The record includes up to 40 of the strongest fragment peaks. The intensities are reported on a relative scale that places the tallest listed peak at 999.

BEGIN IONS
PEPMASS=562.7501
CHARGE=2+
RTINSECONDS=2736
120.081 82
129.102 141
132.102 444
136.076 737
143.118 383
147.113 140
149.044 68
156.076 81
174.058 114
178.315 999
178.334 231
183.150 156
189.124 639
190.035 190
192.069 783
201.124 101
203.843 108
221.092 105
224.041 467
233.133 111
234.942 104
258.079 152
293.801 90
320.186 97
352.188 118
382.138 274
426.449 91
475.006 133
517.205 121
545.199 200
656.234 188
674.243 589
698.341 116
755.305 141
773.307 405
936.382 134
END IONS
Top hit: EDHYEVYGL, 99%
Elemental formula: C51H69N11O18 | Calculated monoisotopic mass: 1123.4822 Da | Mass error: +3.1 ppm | Share of listed intensity explained: 45% | Backbone bonds with an ion: 6 of 8 | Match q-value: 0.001 | Observed mass: 1123.486 Da | Peptide ends: one end was not made by the enzyme
Ion assignments: imm(Y) = 136.076, y(2)+ = 189.124, b(5)+ = 674.243, y(1)+ = 132.102, b(6)+ = 773.307, b(3)+ = 382.138, b(4)+ = 545.199, b(5)-H2O+ = 656.234, b(6)-H2O+ = 755.305, b(7)+ = 936.382, a(4)+ = 517.205, y(3)+ = 352.188, internal-YG = 221.092

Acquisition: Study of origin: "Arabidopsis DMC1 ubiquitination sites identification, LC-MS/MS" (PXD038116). Sample conditions: organism: Arabidopsis thaliana; material: recombinant DMC1 protein purified from Escherichia coli; treatment: in vitro ubiquitination assay. Cleaved with trypsin. Note that the instrument was Orbitrap Fusion Lumos.